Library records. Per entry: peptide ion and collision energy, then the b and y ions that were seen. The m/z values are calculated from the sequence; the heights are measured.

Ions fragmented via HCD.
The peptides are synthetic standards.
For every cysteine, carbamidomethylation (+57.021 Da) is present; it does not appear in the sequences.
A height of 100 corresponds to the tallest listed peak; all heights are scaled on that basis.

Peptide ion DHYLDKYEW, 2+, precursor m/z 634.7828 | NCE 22
[205.097, 34] "y1"
[253.093, 100] "b2"
[334.140, 6] "y2"
[416.156, 38] "b3"
[468.217, 3] "b7^2+"
[497.203, 3] "y3"
[529.241, 11] "b4"
[532.738, 64] "b8^2+"
[577.269, 30] "y8^2+"
[644.267, 11] "b5"
[740.325, 21] "y5"
[772.362, 11] "b6"
[853.409, 38] "y6"
[935.426, 15] "b7"
[1016.472, 89] "y7"
[1064.468, 53] "b8"

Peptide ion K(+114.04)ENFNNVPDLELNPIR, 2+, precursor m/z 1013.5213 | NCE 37
[175.119, 11] "y1"
[372.188, 8] "b2"
[385.256, 16] "y3"
[486.231, 6] "b3"
[499.299, 6] "y4"
[612.383, 16] "y5"
[633.299, 4] "b4"
[741.425, 5] "y6"
[747.342, 2] "b5"
[854.509, 40] "y7"
[969.536, 6] "y8"
[1066.589, 100] "y9"
[1165.658, 14] "y10"
[1279.700, 14] "y11"
[1393.743, 13] "y12"
[1540.812, 6] "y13"
[1654.855, 6] "y14"

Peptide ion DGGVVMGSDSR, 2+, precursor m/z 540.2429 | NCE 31
[173.056, 7] "b2"
[175.119, 3] "y1"
[230.077, 64] "b3"
[262.151, 24] "y2"
[329.146, 49] "b4"
[376.174, 2] "y7^2+"
[377.178, 2] "y3"
[428.214, 11] "b5"
[464.210, 5] "y4"
[521.231, 49] "y5"
[559.254, 1] "b6"
[652.272, 75] "y6"
[751.340, 100] "y7"
[850.409, 3] "y8"
[907.430, 2] "y9"

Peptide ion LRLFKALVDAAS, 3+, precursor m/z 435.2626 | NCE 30
[106.050, 100] "y1"
[177.087, 11] "y2"
[270.192, 8] "b2"
[329.724, 2] "b5^2+"
[365.242, 19] "b6^2+"
[383.277, 6] "b3"
[421.784, 16] "b7^2+"
[471.318, 16] "b8^2+"
[528.832, 38] "b9^2+"
[530.345, 29] "b4"
[564.350, 15] "b10^2+"
[658.440, 17] "b5"
[729.477, 19] "b6"
[842.561, 7] "b7"
[941.629, 4] "b8"
[1056.656, 3] "b9"
[1127.693, 1] "b10"

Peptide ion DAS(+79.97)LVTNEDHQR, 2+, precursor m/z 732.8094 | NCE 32
[175.119, 10] "y1"
[187.071, 5] "b2"
[303.178, 8] "y2"
[354.070, 6] "b3"
[440.236, 26] "y3"
[450.202, 8] "y7^2+"
[467.154, 2] "b4"
[499.736, 9] "y8^2+"
[555.263, 10] "y4"
[556.278, 9] "y9^2+"
[684.306, 24] "y5"
[781.313, 2] "b7"
[798.349, 24] "y6"
[899.397, 100] "y7"
[910.355, 2] "b8"
[998.465, 45] "y8"
[1111.549, 8] "y9"